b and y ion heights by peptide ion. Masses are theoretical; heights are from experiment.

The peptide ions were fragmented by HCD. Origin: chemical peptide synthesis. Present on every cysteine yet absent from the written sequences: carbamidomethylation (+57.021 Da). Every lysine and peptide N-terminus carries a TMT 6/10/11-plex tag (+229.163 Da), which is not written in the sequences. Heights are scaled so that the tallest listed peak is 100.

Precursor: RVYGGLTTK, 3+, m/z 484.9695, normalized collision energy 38
477.3234 ... 100 y2; 376.2757 ... 74 y1; 578.3711 ... 68 y3; 381.7266 ... 26 b5(2+); 438.2687 ... 23 b6(2+);
762.4460 ... 16 b5; 488.7925 ... 14 b7(2+); 193.6393 ... 12 b1(2+); 875.5300 ... 11 b6; 805.4981 ... 8 y6;
386.2713 ... 7 b1; 539.3163 ... 7 b8(2+); 691.4551 ... 7 y4; 748.4766 ... 6 y5; 353.2159 ... 5 b4(2+);
239.1653 ... 4 y2(2+); 324.7052 ... 4 b3(2+); 968.5614 ... 4 y7; 976.5778 ... 4 b7; 243.1735 ... 3 b2(2+);
403.2527 ... 3 y6(2+); 1077.6254 ... 3 b8; 289.6892 ... 2 y3(2+)

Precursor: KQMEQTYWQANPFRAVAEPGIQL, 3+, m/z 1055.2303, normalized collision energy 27
527.3188 ... 100 y5; 1319.1860 ... 90 b18(2+); 260.1605 ... 27 y2; 841.4423 ... 24 b9(2+); 1254.6648 ... 22 b17(2+);
1219.1462 ... 21 b16(2+); 933.9823 ... 16 b11(2+); 684.3733 ... 15 b7(2+); 876.9608 ... 15 b10(2+); 1452.7651 ... 14 b21(2+);
777.4130 ... 12 b8(2+); 1396.2231 ... 10 b20(2+); 1297.7263 ... 8 y12; 656.3614 ... 7 y6; 602.8417 ... 6 b6(2+);
1134.0934 ... 5 b14(2+); 488.2885 ... 4 b4(2+); 1169.6119 ... 4 b15(2+); 373.2445 ... 3 y3; 552.3178 ... 3 b5(2+);
1411.7692 ... 3 y13; 587.4281 ... 2 b1; 727.3985 ... 2 y7; 1103.6283 ... 2 b5; 1367.7394 ... 2 b7;
1482.8064 ... 2 y14

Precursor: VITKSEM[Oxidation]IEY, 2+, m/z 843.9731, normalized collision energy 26
753.4361 ... 100 b9(2+); 688.9148 ... 46 b8(2+); 632.3728 ... 29 b7(2+); 558.8551 ... 24 b6(2+); 329.2386 ... 20 b1;
442.3227 ... 13 b2; 1358.7075 ... 12 y9; 1245.6234 ... 8 y8; 494.3338 ... 5 b5(2+); 543.3704 ... 4 b3;
900.6282 ... 4 b4; 1116.7029 ... 4 b6; 1144.5757 ... 3 y7; 987.6603 ... 2 b5; 571.2432 ... 1 y4;
1263.7383 ... 1 b7

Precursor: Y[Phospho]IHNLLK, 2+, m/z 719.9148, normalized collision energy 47
473.1999 ... 100 b1; 376.2757 ... 47 y1; 586.2839 ... 25 b2; 489.3598 ... 23 y2; 837.3857 ... 22 b4;
723.3428 ... 17 b3; 716.4868 ... 14 y4; 602.4438 ... 9 y3; 419.1965 ... 5 b4(2+); 853.5457 ... 5 y5;
950.4698 ... 5 b5

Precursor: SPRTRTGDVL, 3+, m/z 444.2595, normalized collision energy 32
132.1019 ... 100 y1; 550.8041 ... 100 b8(2+); 285.6817 ... 30 b3(2+); 317.2022 ... 20 b1; 231.1703 ... 10 y2;
507.7882 ... 10 y9(2+); 600.3383 ... 10 b9(2+); 761.4152 ... 10 y7

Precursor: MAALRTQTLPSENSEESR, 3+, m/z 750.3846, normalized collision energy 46
262.1510 ... 100 y2; 503.2849 ... 88 b3; 175.1190 ... 67 y1; 432.2478 ... 51 b2; 361.2107 ... 35 b1;
616.3690 ... 34 b4; 391.1936 ... 30 y3; 1034.4385 ... 27 y9; 551.8157 ... 19 b8(2+); 608.3577 ... 18 b9(2+);
721.3111 ... 17 y6; 937.3857 ... 11 y8; 386.7387 ... 9 b5(2+); 607.2682 ... 9 y5; 764.9214 ... 8 b12(2+);
501.2918 ... 7 b7(2+); 700.4001 ... 7 b11(2+); 520.2361 ... 6 y4; 850.3537 ... 5 y7; 1147.5226 ... 5 y10;
873.5178 ... 4 b6; 437.2625 ... 3 b6(2+); 821.9429 ... 3 b13(2+); 1248.5702 ... 3 y11; 361.1592 ... 2 y6(2+);
656.8841 ... 2 b10(2+); 1102.6240 ... 2 b8; 1376.6288 ... 2 y12; 1477.6765 ... 2 y13

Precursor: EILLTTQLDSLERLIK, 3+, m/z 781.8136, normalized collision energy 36
544.3555 ... 100 y7(2+); 359.2128 ... 32 b1; 585.3809 ... 30 b3; 376.2757 ... 27 y1; 698.4650 ... 27 b4;
472.2969 ... 25 b2; 993.1140 ... 25 y15(2+); 880.0300 ... 23 y13(2+); 936.5720 ... 23 y14(2+); 1256.7300 ... 23 b9;
379.7761 ... 20 y4(2+); 823.4879 ... 20 y12(2+); 799.5127 ... 16 b5; 489.3598 ... 14 y2; 602.4438 ... 14 y3;
984.5826 ... 11 b15(2+); 444.2974 ... 9 y5(2+); 772.9641 ... 9 y11(2+); 871.4985 ... 9 b13(2+); 928.0405 ... 7 b14(2+);
1028.6189 ... 7 b7; 1087.7036 ... 7 y7; 722.4402 ... 5 y10(2+); 900.5604 ... 5 b6; 1141.7030 ... 5 b8;
1202.7306 ... 5 y8; 1315.8147 ... 5 y9; 1645.9686 ... 5 y12; 601.8690 ... 2 y8(2+); 1544.9209 ... 2 y11;
1585.8887 ... 2 b12